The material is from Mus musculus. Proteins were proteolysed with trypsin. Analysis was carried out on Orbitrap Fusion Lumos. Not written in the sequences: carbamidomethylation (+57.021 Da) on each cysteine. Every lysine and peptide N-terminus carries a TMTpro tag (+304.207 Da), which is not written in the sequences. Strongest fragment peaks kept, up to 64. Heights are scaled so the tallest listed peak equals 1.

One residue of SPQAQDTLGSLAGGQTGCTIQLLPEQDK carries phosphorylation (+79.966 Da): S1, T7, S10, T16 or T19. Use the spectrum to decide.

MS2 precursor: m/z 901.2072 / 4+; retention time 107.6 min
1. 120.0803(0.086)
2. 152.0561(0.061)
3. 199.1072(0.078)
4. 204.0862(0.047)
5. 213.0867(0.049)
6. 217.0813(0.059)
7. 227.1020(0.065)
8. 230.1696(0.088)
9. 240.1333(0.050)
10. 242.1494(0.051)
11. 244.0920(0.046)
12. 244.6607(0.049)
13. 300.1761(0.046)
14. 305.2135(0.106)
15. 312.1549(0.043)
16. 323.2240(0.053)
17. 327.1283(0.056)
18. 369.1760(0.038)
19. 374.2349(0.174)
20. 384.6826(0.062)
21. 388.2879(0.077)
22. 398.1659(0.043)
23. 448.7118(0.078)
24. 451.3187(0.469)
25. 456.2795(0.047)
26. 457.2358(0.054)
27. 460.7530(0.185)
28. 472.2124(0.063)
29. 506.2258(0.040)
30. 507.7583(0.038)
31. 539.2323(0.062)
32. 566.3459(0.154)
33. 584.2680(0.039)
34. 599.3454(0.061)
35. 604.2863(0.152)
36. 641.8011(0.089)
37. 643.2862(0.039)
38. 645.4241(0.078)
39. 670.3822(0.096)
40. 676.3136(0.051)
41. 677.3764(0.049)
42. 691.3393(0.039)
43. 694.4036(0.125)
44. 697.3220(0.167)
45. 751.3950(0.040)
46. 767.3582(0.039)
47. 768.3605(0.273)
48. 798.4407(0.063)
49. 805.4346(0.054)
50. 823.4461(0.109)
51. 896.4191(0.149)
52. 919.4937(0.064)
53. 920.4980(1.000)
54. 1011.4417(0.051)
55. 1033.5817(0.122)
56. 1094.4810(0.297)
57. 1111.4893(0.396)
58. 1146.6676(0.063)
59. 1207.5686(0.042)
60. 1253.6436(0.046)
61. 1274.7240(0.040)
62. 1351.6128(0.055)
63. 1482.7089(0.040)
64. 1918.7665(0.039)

Agreement with b3 at 697.3220, b4 at 768.3605 and b5 at 896.4191 is found for S1 but not for T7. Compatible with b3 at 697.3220, b4 at 768.3605 and b5 at 896.4191: S1. Not compatible: S10. A modification at S1 accounts for b3 at 697.3220, b4 at 768.3605 and b5 at 896.4191, whereas one at T16 does not. The site is S1, that is, S[Phospho]PQAQDTLGSLAGGQTGCTIQLLPEQDK.

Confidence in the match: very high
Peaks accounted for: 451.32 y1, 566.35 y2, 694.40 y3, 823.45 y4, 920.50 y5, 460.75 y5^2+, 1033.58 y6, 1146.67 y7, 1274.72 y8, 472.21 b1, 697.32 b3, 768.36 b4, 896.42 b5, 1011.44 b6, 1482.71 b11, 677.38 y3-17, 805.43 y4-18, 599.35 b3-98, 670.38 b4-98, 798.44 b5-98, 1094.48 b7-18, 1207.57 b8-18, 1351.61 b10-18, 199.11 internal PE-28, 217.08 internal DT, 227.10 internal PE, 242.15 internal IQ, 244.09 internal QD, 456.28 internal TIQL, 305.21 whole tag